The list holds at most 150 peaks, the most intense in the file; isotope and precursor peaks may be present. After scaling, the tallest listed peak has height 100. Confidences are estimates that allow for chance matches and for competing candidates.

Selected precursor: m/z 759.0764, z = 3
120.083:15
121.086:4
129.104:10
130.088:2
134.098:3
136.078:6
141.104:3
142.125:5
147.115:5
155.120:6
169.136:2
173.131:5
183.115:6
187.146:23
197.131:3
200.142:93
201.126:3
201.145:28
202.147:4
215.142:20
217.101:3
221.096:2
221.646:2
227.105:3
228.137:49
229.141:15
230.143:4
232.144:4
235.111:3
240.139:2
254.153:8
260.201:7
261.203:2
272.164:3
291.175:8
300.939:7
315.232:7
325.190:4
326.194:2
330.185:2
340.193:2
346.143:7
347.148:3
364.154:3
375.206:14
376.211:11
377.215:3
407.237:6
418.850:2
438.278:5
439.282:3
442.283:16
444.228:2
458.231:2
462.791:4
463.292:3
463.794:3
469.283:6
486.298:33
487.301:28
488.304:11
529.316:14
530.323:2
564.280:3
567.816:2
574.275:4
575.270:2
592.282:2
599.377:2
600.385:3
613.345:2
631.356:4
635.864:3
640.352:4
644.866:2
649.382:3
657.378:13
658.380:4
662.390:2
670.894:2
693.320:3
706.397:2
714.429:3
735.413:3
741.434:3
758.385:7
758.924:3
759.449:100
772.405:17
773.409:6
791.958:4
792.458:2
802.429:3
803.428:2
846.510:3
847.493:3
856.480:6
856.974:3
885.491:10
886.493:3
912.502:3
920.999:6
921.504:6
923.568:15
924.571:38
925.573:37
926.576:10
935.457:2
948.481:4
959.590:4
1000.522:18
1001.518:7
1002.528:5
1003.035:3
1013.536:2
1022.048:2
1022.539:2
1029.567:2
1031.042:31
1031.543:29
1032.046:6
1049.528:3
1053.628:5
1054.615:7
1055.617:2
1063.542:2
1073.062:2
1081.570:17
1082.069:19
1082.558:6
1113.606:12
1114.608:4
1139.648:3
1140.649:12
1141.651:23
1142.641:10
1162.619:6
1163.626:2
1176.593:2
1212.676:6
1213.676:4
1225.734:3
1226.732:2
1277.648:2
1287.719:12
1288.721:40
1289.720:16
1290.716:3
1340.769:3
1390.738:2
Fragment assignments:
  232.14 y2
  442.28 y4
  221.65 y4^2+
  529.32 y5
  657.38 y6
  772.41 y7
  885.49 y8
  1000.52 y9
  1113.61 y10
  1212.68 y11
  1340.77 y12
  670.89 y12^2+
  735.41 y13^2+
  791.96 y14^2+
  856.48 y15^2+
  921.00 y16^2+
  1031.04 y18^2+
  1081.57 y19^2+
  215.14 b2
  272.16 b3
  564.28 b5
  693.32 b6
  935.46 b8
  1063.54 b9
  1162.62 b10
  1390.74 b12
  640.35 y6-17
  1073.06 y19-17^2+
  197.13 b2-18
  254.15 b3-18
  1013.54 b18-18^2+
  187.15 a2
  136.08 immonium Y
  530.32 y5 M+1
  658.38 y6 M+1
  773.41 y7 M+1
  792.46 y14^2+ M+1
  856.97 y15^2+ M+1
  886.49 y8 M+1
  921.50 y16^2+ M+1
  1001.52 y9 M+1
  1002.53 y9 M+2
  1031.54 y18^2+ M+1
  1032.05 y18^2+ M+2
  1082.07 y19^2+ M+1
  1114.61 y10 M+1
  1163.63 b10 M+1
  1213.68 y11 M+1
Putative peptide: ITGYEELEKVIDIDQSPIGR 0.99
Mods: none
Intensity explained: 29%
Bonds covered: 17 of 19
Protein match: UvrABC system protein A (uvrA, A0A2R7ZYT8)
Location: 674-693
Precursor neutral mass: 2274.207 Da
Order taken from the database: P17-I18, G19-R20

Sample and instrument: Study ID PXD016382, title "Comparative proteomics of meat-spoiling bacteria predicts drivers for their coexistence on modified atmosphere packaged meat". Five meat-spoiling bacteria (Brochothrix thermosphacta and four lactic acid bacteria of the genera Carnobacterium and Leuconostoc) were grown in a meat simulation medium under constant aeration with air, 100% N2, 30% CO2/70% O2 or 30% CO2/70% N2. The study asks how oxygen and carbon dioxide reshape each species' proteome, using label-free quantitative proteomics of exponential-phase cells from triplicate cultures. Conditions of this sample: material: bacterial cells; medium: meat simulation medium; time: exponential growth phase. Proteolysis was carried out with trypsin. Spectra were recorded on Q Exactive HF-X using HCD fragmentation.